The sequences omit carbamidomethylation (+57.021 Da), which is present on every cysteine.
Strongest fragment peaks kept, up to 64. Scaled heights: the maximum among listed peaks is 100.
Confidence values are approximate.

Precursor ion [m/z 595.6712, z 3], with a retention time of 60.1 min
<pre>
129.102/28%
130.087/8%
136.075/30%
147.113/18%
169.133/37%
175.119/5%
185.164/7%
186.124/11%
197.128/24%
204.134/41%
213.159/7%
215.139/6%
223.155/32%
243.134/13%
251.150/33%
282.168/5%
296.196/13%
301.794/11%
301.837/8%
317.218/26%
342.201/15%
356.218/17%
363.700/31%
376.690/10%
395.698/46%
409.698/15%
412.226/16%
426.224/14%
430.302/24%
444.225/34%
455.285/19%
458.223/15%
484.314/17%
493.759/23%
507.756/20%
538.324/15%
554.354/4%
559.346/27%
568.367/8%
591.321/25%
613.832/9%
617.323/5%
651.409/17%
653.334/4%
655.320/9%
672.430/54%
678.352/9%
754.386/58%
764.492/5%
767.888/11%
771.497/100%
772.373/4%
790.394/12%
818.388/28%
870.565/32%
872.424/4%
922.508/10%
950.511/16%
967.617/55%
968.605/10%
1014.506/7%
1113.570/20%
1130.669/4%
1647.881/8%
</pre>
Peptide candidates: {"HLKEM[+15.9949]YPVVIELLGK": "99%"}
Modifications: oxidation on M5 | Elemental formula: C83H137N19O22S | Monoisotopic mass: 1783.9906 Da | Error: +0.6 ppm | Bond coverage: 11 of 14 | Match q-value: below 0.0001 | Protein: SEC7 domain-containing protein (SMACR_09048, A0A8S8ZE57) | Location: 1819-1833 | Observed mass: 1783.992 Da | Order not shown by the fragments: H1-L2, K3-M5
Peak labels:
129.10	y1-H2O+
130.09	y1-NH3+
136.08	Y immonium
147.11	y1+
169.13	internal-PV-CO
185.16	internal-VI-CO
186.12	y2-H2O+
197.13	internal-PV
204.13	y2+
213.16	internal-VI
215.14	internal-IE-CO
223.16	a2+
243.13	internal-IE
251.15	b2+
296.20	internal-PVV
317.22	y3+
342.20	internal-VIE
356.22	internal-IEL
409.70	b6++
430.30	y4+
455.29	internal-VIEL
458.22	b7++
484.31	y9++
507.76	b8++
538.32	internal-PVVIE
559.35	y5+
591.32	b5-CH4SO+
613.83	b10++
651.41	internal-PVVIEL
655.32	b5+
672.43	y6+
678.35	b11++
754.39	b6-CH4SO+
771.50	y7+
790.39	a6+
818.39	b6+
870.57	y8+
950.51	b8-CH4SO+
967.62	y9+
1014.51	b8+
1113.57	b9+

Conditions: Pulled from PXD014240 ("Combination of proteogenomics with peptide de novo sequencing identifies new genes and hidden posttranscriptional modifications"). Species: Sordaria macrospora. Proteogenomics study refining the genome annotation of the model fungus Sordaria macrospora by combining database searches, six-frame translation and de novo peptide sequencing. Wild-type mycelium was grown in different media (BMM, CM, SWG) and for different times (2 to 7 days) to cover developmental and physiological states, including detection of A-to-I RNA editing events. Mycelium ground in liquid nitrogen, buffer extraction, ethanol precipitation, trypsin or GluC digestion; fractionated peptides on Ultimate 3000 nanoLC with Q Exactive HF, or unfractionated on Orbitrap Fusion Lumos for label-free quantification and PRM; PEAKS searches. Conditions of this sample: strain: R19027 (wild type); genotype: wild type; genome: PRJNA391581; material: mycelium; time: 7 days; medium: BMM liquid medium; method: trypsin digestion, pH 8. The proteins had been digested by trypsin.